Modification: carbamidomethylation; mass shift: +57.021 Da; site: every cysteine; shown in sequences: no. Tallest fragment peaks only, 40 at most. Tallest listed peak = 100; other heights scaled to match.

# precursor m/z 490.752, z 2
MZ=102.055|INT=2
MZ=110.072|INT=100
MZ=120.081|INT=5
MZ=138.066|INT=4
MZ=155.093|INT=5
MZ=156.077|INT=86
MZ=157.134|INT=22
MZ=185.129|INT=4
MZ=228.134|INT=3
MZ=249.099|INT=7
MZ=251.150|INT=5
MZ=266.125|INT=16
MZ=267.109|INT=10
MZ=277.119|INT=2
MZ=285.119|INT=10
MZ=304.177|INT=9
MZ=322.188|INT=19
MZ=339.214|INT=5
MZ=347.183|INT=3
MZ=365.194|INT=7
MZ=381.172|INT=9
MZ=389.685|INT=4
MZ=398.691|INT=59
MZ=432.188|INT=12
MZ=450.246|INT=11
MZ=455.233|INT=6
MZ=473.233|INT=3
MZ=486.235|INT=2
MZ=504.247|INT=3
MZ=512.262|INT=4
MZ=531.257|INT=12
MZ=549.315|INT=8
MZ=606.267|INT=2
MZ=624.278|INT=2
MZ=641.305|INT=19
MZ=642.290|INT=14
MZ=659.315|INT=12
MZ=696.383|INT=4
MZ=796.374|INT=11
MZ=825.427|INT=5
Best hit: ALHQVFEH
Estimated confidence: 99%
Modified residues: none
Chemical formula: C45H65N13O12
Calculated monoisotopic mass: 979.4876 Da
Source protein: Complement C2 (C2, P06681)
Position in protein: 444-451
Measured neutral mass: 979.489 Da
Stretches of unproven order: none
Marked peaks: imm(E) at 102.055, imm(H) at 110.072, imm(F) at 120.081, y1-H2O at 138.066, y1 at 156.077, a2 at 157.134, b2 at 185.129, int. QV at 228.134, int. LH at 251.150, int. HQ at 266.125, y2-H2O at 267.109, int. FE at 277.119, y2 at 285.119, b3-H2O at 304.177, b3 at 322.188, int. HQV at 365.194, y6-H2O^2+ at 389.685, y6^2+ at 398.691, y3 at 432.188, b4 at 450.246, y7^2+ at 455.233, int. QVFE at 504.247, int. HQVF at 512.262, y4 at 531.257, b5 at 549.315, y5-H2O at 641.305, y5-NH3 at 642.290, y5 at 659.315, b6 at 696.383, y6 at 796.374, b7 at 825.427

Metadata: The sample analysed here came from Homo sapiens. Fragmentation method: HCD.